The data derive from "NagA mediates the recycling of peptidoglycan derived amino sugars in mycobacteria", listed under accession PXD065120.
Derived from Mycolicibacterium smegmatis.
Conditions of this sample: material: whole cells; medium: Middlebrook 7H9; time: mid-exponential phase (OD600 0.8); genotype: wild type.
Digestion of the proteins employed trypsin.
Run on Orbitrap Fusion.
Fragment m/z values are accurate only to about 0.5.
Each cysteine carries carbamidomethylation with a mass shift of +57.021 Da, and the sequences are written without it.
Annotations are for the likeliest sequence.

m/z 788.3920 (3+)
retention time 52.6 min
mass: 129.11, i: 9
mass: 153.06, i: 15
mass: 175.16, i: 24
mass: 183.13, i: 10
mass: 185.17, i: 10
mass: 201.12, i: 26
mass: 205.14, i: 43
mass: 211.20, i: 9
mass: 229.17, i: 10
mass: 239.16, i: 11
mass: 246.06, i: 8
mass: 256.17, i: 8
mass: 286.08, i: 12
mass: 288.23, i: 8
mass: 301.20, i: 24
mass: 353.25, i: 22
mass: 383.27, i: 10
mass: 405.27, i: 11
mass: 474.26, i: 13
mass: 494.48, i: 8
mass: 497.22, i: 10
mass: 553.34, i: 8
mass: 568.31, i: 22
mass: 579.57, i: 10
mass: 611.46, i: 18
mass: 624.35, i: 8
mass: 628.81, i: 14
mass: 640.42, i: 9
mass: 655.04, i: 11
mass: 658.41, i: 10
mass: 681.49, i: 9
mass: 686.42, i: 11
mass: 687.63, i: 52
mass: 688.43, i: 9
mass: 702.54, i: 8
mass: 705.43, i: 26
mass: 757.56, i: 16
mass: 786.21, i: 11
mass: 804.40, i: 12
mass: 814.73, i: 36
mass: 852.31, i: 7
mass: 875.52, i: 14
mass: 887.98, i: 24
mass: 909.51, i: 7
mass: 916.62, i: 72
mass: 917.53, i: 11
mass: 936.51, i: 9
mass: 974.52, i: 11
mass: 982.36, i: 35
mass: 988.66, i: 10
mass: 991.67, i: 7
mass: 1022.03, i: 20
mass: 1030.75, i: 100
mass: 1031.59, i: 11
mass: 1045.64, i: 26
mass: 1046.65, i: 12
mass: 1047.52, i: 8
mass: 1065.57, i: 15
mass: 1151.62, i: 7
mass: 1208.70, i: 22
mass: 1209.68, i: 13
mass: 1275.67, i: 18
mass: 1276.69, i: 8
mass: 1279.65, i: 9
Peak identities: 175.16 y1 +R; 246.06 y2 +A; 383.27 y3 +H; 497.22 y4 +N; 568.31 y5 +A; 705.43 y6 +H; 353.25 y6++; 804.40 y7 +V; 875.52 y8 +A; 988.66 y9 +L; 1151.62 y10 +Y; 1208.70 y11 +G; 1279.65 y12 +A; 640.42 y12++; 757.56 y14++ +PH; 786.21 y15++ +G; 814.73 y16++ +G; 887.98 y17++ +F; 916.62 y18++ +G; 611.46 y18+++; 982.36 y19++ +M; 1030.75 y20++ +P; 687.63 y20+++; 205.14 b2 +FG; 229.17 y2-NH3; 1209.68 y11 isotope
ID: FGVPMGFGGPHAGYLAVHANHAR (prob. 0.99)
Elemental formula: C108H155N33O26S | Precursor mass error: -0.0 ppm | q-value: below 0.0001 | Residues the ladder does not order: F1-G2, P10-H11